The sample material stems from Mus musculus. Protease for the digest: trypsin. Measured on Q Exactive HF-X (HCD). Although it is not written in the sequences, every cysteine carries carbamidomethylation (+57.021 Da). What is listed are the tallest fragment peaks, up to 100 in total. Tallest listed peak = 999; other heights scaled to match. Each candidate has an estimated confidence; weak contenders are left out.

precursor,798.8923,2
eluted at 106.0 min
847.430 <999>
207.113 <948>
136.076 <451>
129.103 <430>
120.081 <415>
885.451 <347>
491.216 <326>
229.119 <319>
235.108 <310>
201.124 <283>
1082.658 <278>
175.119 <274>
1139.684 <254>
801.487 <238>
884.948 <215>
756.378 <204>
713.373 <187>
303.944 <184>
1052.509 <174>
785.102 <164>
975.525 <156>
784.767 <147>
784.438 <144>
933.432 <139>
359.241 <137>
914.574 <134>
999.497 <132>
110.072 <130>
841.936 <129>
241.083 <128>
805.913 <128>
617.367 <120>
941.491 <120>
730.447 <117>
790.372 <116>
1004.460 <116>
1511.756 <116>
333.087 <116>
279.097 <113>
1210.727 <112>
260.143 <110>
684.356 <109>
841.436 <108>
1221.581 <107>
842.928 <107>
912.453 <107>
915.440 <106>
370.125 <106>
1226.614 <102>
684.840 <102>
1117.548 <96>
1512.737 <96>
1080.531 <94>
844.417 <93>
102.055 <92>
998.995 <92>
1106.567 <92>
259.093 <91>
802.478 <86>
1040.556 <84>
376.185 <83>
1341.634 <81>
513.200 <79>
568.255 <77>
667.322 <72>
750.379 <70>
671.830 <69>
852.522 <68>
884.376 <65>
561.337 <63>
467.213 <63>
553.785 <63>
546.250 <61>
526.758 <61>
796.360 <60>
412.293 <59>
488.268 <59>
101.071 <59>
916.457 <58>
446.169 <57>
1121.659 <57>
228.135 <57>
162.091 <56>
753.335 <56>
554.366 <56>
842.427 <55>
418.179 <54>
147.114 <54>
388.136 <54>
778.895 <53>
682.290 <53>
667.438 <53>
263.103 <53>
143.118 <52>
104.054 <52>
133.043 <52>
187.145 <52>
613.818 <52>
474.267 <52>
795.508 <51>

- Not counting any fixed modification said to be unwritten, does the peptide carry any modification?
  Negative.

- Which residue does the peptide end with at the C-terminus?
  Arginine, written R.

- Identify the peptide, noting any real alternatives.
  DLFDMKPFEDALR, 99%

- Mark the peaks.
  102.055,immonium E
104.054,immonium M
120.081,immonium F
175.119,y1
201.124,a2
229.119,b2
359.241,y3
376.185,b3
474.267,y4
488.268,y8++
491.216,b4
553.785,y9++
684.840,y11++
750.379,y6
790.372,p-NH3++
847.430,y7
975.525,y8
1106.567,y9
1221.581,y10
Likely also present: SFYDLSAVGLDGEKIDFNTFR (3+), giving b2 235.108, b4 513.200, y7 912.453, y8 1040.556, y10 1226.614, y13 1511.756